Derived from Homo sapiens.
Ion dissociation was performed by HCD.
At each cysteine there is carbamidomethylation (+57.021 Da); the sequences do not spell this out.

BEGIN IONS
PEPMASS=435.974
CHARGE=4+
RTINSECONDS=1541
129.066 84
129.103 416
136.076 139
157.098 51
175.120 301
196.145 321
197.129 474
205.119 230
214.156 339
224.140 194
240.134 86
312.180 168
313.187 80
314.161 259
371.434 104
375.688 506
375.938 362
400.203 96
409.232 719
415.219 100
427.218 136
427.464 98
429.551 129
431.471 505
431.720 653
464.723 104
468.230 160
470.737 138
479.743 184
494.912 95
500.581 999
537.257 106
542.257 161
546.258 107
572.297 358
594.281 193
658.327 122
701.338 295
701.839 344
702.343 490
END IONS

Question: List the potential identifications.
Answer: QLPSKNDEKEYPHR
Match probability: 99%

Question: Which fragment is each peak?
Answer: 136.076 Y immonium; 175.120 y(1); 205.119 y(3)++; 214.156 a(2); 224.140 b(2)-H2O; 312.180 y(2); 313.187 internal PSK; 375.688 y(12)++++; 375.938 y(12)++++ isotope; 409.232 y(3); 415.219 y(6)++; 431.471 p-H2O++++; 431.720 p-NH3++++; 468.230 y(11)+++; 470.737 y(7)-H2O++; 479.743 y(7)++; 500.581 y(12)+++; 537.257 y(8)++; 542.257 internal PSKND; 572.297 y(4); 594.281 y(9)++; 658.327 y(10)++; 701.338 y(5); 701.839 y(11)++; 702.343 y(11)++ isotope